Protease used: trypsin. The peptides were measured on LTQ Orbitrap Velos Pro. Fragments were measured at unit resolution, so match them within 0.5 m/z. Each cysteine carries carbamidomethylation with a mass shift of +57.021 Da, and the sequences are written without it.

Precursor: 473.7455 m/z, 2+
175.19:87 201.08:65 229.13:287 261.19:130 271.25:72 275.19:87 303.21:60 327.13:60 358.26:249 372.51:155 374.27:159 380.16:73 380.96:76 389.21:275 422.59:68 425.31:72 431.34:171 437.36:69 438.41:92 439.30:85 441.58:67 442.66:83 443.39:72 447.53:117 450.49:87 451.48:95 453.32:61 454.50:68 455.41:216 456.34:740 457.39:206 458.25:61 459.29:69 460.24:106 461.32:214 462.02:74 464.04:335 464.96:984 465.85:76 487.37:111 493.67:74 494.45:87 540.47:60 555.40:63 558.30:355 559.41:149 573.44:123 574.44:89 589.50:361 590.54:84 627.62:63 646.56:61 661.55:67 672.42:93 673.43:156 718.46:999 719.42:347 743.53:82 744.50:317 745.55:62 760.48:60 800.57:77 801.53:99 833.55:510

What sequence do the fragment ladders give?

Taking the precursor at m/z 473.7455 with its charge of 2+, we get a neutral mass of 945.476 Da.

y series, read from the C-terminus, beginning at water plus a proton (19.018):
y2 275.19: +256.17 = a gap consistent with K/Q + K/Q
y? 389.21: +114.02 = a gap consistent with N, or G + G
y? 589.50: +200.29 = perhaps A + E, or L/I + S, or T + V (order unknown)
y? 718.46: +128.96 = E
y? 833.55: +115.09 = D
Whole peptide (MH+) minus the last y ion: 112.93 = L/I

b series, read from the N-terminus, beginning at a proton (1.007):
b2 229.13: +228.12 = perhaps D + L/I, or E + V, or M + P, or N + N (order unknown)
b3 358.26: +129.13 = E
b5 558.30: +200.04 = perhaps A + E, or L/I + S, or T + V (order unknown)
b? 672.42: +114.12 = a gap consistent with N, or G + G
b? 800.57: +128.15 = K/Q
Spacing between the final b ion and MH+ minus water: 127.90 = K/Q

From these steps alone: LDE[200.04][114.12](K/Q)(K/Q). L stands for leucine or isoleucine, which have the same mass.

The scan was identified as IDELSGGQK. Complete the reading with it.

200.04 Da is LS, whose residues add up to 200.116.
114.12 Da is GG, whose residues add up to 114.043.
The whole peptide comes to 945.477 Da, against 945.476 measured.

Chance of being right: 0.99
Fragment ions: 718.46 = y7; 464.96 = parent-H2O²⁺; 833.55 = y8; 589.50 = y6; 558.30 = b5; 719.42 = y7 13C; 229.13 = b2; 389.21 = y4; 358.26 = b3; 559.41 = b5 13C; 672.42 = b7; 275.19 = y2; 590.54 = y6 13C; 800.57 = b8; 443.39 = a4; 459.29 = y5-NH3; 201.08 = a2; 453.32 = b4-H2O; 540.47 = b5-H2O